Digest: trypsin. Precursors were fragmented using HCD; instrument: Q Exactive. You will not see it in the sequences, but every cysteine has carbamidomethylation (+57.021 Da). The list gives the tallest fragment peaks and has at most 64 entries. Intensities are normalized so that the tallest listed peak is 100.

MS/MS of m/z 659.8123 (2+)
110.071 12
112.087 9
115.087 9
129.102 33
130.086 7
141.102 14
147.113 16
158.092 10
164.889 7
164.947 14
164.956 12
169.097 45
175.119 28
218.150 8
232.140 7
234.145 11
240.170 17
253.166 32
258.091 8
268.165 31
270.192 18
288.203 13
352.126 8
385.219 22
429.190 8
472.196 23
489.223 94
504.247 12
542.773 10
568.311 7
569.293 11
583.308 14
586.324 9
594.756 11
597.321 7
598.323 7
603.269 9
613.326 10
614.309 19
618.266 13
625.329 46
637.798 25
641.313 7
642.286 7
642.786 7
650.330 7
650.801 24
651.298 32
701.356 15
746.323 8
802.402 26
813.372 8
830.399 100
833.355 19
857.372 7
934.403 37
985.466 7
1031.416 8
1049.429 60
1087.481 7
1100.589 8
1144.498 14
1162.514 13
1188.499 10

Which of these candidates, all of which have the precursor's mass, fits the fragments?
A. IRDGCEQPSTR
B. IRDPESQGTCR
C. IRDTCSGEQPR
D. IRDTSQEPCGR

D, namely IRDTSQEPCGR. Counting the matched b and y ions gives 7 for A, 7 for B, 8 for C and 15 for D.

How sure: very high, 99%
Peak labels: 175.119 is y1 | 232.140 is y2 | 489.223 is y4 | 618.266 is y5 | 746.323 is y6 | 833.355 is y7 | 934.403 is y8 | 1049.429 is y9 | 603.269 is y10++ | 270.192 is b2 | 385.219 is b3 | 701.356 is b6 | 830.399 is b7 | 1087.481 is b9 | 1144.498 is b10 | 158.092 is y1-NH3 | 472.196 is y4-NH3 | 1031.416 is y9-H2O | 1188.499 is y10-NH3 | 594.756 is y10-NH3++ | 253.166 is b2-NH3 | 813.372 is b7-NH3 | 802.402 is a7 | 650.801 is parent-H2O++ | 651.298 is parent-NH3++ | 258.091 is int PC | 112.087 is Imm-R-NH3